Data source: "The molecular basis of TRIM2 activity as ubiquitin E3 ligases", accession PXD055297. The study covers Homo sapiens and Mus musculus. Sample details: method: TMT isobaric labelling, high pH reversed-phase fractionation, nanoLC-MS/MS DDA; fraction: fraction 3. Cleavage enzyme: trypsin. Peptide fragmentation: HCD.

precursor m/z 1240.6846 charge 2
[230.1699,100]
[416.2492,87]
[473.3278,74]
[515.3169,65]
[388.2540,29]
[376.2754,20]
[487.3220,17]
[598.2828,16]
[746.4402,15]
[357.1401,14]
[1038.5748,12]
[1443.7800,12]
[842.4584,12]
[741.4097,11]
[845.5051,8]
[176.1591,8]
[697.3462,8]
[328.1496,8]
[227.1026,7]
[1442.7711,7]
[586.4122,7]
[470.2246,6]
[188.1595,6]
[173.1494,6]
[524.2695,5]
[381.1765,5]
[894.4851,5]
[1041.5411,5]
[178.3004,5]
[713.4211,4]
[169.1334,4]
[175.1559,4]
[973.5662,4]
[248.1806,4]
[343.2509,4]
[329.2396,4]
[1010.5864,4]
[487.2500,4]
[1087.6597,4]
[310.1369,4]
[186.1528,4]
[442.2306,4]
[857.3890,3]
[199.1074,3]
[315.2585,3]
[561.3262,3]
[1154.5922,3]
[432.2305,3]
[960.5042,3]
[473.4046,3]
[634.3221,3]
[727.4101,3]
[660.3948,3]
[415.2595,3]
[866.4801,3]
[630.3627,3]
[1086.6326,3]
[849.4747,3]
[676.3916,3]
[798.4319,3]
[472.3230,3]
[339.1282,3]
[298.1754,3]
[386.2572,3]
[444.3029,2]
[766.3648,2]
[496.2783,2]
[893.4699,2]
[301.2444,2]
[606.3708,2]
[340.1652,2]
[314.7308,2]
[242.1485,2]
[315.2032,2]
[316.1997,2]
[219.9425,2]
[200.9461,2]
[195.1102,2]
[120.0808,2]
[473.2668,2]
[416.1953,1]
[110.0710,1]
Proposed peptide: [+229.1629]-WVPETPVPGSDLQVC[+57.0215]LPK[+229.1629] (99%)
Cleavages seen: 12 of 17
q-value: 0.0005
Peak labels: 376.2754: y1, 473.3278: y2, 586.4122: y3, 746.4402: y4, 845.5051: y5, 973.5662: y6, 1086.6326: y7, 1442.7711: y11, 416.2492: b1, 515.3169: b2, 741.4097: b4, 842.4584: b5, 1038.5748: b7, 388.2540: a1, 487.3220: a2, 1010.5864: a7, 199.1074: TP internal, 227.1026: PE internal, 242.1485: LQ internal, 298.1754: TPV internal, 310.1369: PET-H2O internal, 328.1496: PET internal, 357.1401: PGSD internal, 470.2246: PGSDL internal, 524.2695: PETPV internal, 598.2828: PGSDLQ internal, 230.1699: intact tag